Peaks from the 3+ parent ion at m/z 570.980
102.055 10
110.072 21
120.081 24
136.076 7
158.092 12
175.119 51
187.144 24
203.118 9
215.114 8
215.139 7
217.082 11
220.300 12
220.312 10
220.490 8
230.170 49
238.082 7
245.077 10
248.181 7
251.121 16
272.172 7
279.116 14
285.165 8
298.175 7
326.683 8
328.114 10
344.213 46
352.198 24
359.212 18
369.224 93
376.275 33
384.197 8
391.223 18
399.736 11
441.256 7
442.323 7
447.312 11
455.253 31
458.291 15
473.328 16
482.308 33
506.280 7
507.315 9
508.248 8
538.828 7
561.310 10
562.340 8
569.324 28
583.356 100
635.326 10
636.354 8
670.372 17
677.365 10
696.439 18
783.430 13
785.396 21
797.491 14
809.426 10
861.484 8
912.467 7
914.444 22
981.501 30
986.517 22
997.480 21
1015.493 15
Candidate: [TMT6plex]-NPQTDETITLPPR
Confidence: 99%
Modifications: a TMT 6/10/11-plex tag on the N-terminus
Molecular formula: C71[13C]4H124N19[15N]O25
Calculated monoisotopic mass: 1709.9151 Da
Bonds covered: 11 of 12
Protein: Integration host factor subunit alpha (DQK91_03770, A0A6P1ZKF7)
Species: Oceanidesulfovibrio marinus
Precursor neutral mass: 1709.918 Da
Order not fixed by the main ion series: P2-Q3
Interpreted peaks:
102.055 10 E immonium
110.072 21 ?
120.081 24 ?
136.076 7 ?
158.092 12 y1-NH3
175.119 51 y1
187.144 24 internal TI-CO
203.118 9 ?
215.114 8 ?
215.139 7 internal TI
217.082 11 internal TD
220.300 12 ?
220.312 10 ?
220.490 8 ?
230.170 49 intact tag
238.082 7 ?
245.077 10 internal DE
248.181 7 ?
251.121 16 ?
272.172 7 y2
279.116 14 ?
285.165 8 ?
298.175 7 ?
326.683 8 ?
328.114 10 ?
344.213 46 b1
352.198 24 y3-NH3
359.212 18 ?
369.224 93 y3
376.275 33 ?
384.197 8 ?
391.223 18 ?
399.736 11 ?
441.256 7 ?
442.323 7 ?
447.312 11 ?
455.253 31 y8-NH3^2
458.291 15 ?
473.328 16 ?
482.308 33 y4
506.280 7 ?
507.315 9 ?
508.248 8 ?
538.828 7 ?
561.310 10 ?
562.340 8 ?
569.324 28 b3
583.356 100 y5
635.326 10 ?
636.354 8 ?
670.372 17 b4
677.365 10 ?
696.439 18 y6
783.430 13 ?
785.396 21 b5
797.491 14 y7
809.426 10 ?
861.484 8 ?
912.467 7 ?
914.444 22 b6
981.501 30 ?
986.517 22 ?
997.480 21 b7-H2O
1015.493 15 b7

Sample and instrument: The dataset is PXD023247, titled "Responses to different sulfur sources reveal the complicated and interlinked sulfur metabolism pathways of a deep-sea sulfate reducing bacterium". This one is from Oceanidesulfovibrio marinus. Experimental condition: run type: fraction series; strain: CS1; material: cells. Protease for the digest: trypsin. Instrument: Q Exactive Plus; fragmentation: HCD.